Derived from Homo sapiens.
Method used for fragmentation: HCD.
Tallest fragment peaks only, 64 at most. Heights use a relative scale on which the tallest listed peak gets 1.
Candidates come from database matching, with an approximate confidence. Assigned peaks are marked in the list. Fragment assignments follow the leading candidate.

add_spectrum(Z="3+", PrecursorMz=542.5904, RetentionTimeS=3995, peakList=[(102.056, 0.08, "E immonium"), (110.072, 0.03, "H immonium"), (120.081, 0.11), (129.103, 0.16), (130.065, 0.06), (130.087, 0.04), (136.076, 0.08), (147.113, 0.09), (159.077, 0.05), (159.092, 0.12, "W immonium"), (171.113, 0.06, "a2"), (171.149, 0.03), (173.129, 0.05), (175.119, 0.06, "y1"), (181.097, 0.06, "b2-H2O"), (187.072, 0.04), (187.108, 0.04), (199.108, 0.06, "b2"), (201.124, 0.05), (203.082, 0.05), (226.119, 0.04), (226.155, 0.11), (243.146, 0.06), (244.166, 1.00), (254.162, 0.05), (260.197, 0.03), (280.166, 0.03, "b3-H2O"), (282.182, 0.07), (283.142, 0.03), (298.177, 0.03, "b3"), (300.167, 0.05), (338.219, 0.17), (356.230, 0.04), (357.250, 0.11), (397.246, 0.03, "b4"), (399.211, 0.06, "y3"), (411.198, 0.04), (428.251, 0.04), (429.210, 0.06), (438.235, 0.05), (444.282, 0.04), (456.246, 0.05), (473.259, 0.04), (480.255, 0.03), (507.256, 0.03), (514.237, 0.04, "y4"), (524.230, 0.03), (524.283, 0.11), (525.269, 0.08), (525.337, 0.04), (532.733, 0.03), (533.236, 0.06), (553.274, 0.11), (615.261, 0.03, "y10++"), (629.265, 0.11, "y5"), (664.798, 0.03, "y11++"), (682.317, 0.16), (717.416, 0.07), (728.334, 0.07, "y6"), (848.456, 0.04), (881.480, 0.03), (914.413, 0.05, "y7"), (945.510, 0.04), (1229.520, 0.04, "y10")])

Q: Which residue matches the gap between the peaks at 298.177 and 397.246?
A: The observed gap, 99.069, agrees with the residue mass of valine (V), 99.068.

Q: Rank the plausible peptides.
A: PTVVGEEWVDDHSR
Confidence: firm, 99%
Other candidates: nothing close

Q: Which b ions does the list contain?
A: b2, b3 and b4.

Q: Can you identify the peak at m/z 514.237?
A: m/z 514.237 represents y4, namely the last 4 residues (DHSR), charge 1+.

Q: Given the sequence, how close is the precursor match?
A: From the calculated m/z, 542.5900, an error of +0.8 ppm follows.